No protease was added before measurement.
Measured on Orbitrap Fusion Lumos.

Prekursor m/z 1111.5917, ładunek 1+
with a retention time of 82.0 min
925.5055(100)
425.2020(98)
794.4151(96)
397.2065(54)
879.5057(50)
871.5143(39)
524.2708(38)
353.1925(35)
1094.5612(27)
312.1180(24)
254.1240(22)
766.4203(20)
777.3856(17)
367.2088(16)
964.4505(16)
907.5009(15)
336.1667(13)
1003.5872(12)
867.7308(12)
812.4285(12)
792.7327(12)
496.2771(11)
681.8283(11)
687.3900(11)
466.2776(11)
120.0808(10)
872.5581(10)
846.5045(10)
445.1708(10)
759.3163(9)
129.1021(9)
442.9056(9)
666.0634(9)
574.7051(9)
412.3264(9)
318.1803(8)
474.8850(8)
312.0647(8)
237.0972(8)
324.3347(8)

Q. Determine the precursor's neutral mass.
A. Subtract 1.00728 from the m/z and multiply the result by 1: 1110.584 Da.

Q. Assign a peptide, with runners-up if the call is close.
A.
1. [-17.0265]-QEALVNRLW (confident, 99%)

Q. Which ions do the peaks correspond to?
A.
y2+ 318.1803
y5+ 687.3900
y7+ 871.5143
b3+ 312.1180
b4+ 425.2020
b5+ 524.2708
b7+ 794.4151
b8+ 907.5009
b7-NH3+ 777.3856
a4+ 397.2065
a5+ 496.2771
a7+ 766.4203
a8+ 879.5057
precursor-NH3+ 1094.5612

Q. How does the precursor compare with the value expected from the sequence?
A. Theoretical m/z 1111.5895; mass error +2.0 ppm.